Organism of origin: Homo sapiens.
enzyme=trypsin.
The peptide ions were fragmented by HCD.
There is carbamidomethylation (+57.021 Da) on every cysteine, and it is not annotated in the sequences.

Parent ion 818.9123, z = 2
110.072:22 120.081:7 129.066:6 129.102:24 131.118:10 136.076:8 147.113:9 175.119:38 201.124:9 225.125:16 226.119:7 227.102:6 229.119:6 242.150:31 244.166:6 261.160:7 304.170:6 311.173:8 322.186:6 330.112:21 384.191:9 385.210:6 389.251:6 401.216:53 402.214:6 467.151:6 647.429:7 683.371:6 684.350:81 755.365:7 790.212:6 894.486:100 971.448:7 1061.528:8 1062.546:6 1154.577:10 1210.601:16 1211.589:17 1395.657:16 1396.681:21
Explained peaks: {"y1": 175.119, "b2-NH3": 225.125, "internal PQ[Deamidated]": 227.102, "b2": 242.150, "y3-NH3": 384.191, "y3": 401.216, "y5": 684.350, "y7": 894.486, "y11": 1210.601, "y13": 1395.657}
Putative IDs:
* LQGQGGSDPLPWPQ[Deamidated]R [strong, 90%]
PTMs: deamidation on Q14; Elemental formula: C72H109N21O23; Matched intensity: 57%; From protein: Interleukin-1 receptor-associated kinase-like 2 (IRAK2, O43187); Position in protein: 298-312; Organism: Homo sapiens; Observed mass: 1635.810 Da; Residues whose order the peaks leave open: L1-Q2, G3-Q4, G5-D8, P9-L10, P11-W12, P13-Q14